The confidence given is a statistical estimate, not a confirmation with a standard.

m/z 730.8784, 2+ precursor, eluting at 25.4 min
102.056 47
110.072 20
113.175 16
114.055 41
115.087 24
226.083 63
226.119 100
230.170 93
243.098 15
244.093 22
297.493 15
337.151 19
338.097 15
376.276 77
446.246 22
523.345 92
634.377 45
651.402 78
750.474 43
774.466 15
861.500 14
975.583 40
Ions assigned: 376.276 y(1), 523.345 y(2), 651.402 y(3), 750.474 y(4), 975.583 y(6), 114.055 b(1), 243.098 b(2), 634.377 y(3)-NH3, 861.500 y(5)-NH3, 226.083 int EN-H2O, 226.119 int PQ, 244.093 int EN, 102.056 immonium E, 230.170 intact tag
Best hit: [Acetyl]-AENEPQVQFK[TMT6plex]
Confidence: 0.99
Mods: acetylation on the N-terminus and a TMT 6/10/11-plex tag on K10 | Chemical formula: C62[13C]4H102N15[15N]O21 | Theoretical neutral mass: 1459.7510 Da | Precursor mass error: -6.0 ppm | Bonds covered: 7 of 9 | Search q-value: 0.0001 | Protein match: GTP-binding nuclear protein Ran (ran, P79735) | Residues: 2-11 | Organism: Danio rerio | Neutral mass: 1459.742 Da | Stretches of unproven order: N3-E4, P5-Q6

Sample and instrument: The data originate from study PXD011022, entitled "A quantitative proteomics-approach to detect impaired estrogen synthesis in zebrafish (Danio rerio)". The sample derives from Danio rerio. Recorded for this sample: material: testis; time: 21 days exposure. Enzyme: trypsin. The mass spectrometer was Q Exactive.